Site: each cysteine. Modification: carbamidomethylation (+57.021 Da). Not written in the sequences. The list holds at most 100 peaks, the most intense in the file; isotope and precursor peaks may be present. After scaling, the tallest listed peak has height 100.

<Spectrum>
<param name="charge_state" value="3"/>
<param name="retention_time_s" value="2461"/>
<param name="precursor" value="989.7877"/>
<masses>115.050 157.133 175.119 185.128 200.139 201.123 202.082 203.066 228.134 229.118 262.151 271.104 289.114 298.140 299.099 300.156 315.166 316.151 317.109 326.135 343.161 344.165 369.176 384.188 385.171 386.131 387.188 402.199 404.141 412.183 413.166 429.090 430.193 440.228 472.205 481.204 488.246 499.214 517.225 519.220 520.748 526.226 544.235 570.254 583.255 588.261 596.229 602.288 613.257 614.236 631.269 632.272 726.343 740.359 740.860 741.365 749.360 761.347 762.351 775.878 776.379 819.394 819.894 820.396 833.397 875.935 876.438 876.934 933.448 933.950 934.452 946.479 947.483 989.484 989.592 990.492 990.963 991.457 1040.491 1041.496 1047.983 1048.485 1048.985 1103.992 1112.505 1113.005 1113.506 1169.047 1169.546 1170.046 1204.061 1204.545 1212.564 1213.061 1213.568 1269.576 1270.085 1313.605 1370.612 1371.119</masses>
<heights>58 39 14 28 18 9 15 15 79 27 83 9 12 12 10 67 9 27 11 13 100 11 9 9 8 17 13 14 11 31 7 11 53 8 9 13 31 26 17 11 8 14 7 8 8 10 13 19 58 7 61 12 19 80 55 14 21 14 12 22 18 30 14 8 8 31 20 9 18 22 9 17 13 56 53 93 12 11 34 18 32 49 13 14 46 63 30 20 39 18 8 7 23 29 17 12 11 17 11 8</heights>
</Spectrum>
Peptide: [Carbamyl]-ALDSNSLENDDLSAPGREPGHFNPESR
Estimated confidence: firm
Modifications: carbamylation on the N-terminus
Calculated mass: 2966.3391 Da
Intensity explained: 74%
Bond coverage: 19 of 26
Protein's organism: Homo sapiens
Residues whose order the peaks leave open: N9-D10, P15-E18, P19-H21, P24-E25
Fragment ions: 175.119 y1; 262.151 y2; 488.246 y4; 602.288 y5; 749.360 y6; 1040.491 y9; 520.748 y9++; 740.359 y13++; 775.878 y14++; 819.394 y15++; 875.935 y16++; 933.448 y17++; 1047.983 y19++; 1112.505 y20++; 1169.047 y21++; 1212.564 y22++; 1269.576 y23++; 1370.612 y25++; 115.050 b1; 228.134 b2; 343.161 b3; 430.193 b4; 544.235 b5; 631.269 b6; 1103.992 y20-NH3++; 1204.061 y22-NH3++; 412.183 b4-H2O; 526.226 b5-H2O; 613.257 b6-H2O; 614.236 b6-NH3; 726.343 b7-H2O; 200.139 a2; 315.166 a3; 402.199 a4; 201.123 SL internal; 202.082 SN internal; 203.066 DS internal; 229.118 LD internal; 271.104 SNS-H2O internal; 289.114 SNS internal; 298.140 LDS-H2O internal; 299.099 DSN-H2O internal; 316.151 LDS internal; 317.109 DSN internal; 387.188 DLSA internal; 404.141 DSNS internal; 440.228 PGRE internal; 472.205 LEND internal; 344.165 b3 isotope; 632.272 b6 isotope; 740.860 y13++ isotope; 741.365 y13++ 2nd isotope; 776.379 y14++ isotope; 819.894 y15++ isotope; 820.396 y15++ 2nd isotope; 876.438 y16++ isotope; 876.934 y16++ 2nd isotope; 933.950 y17++ isotope; 934.452 y17++ 2nd isotope; 1041.496 y9 isotope; 1048.485 y19++ isotope; 1048.985 y19++ 2nd isotope; 1113.005 y20++ isotope; 1113.506 y20++ 2nd isotope; 1169.546 y21++ isotope; 1170.046 y21++ 2nd isotope; 1213.061 y22++ isotope; 1213.568 y22++ 2nd isotope; 1270.085 y23++ isotope; 1371.119 y25++ isotope

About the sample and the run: The sample material stems from Homo sapiens. Recorded for this sample: clinical group: histologically normal; time: adult; material: CD4+ T cells; extract: basic reversed-phase peptide fractionation; method: basic reversed-phase fractionation, LTQ Orbitrap Velos; fraction: 21. Digest: trypsin. Precursor fragmentation: HCD.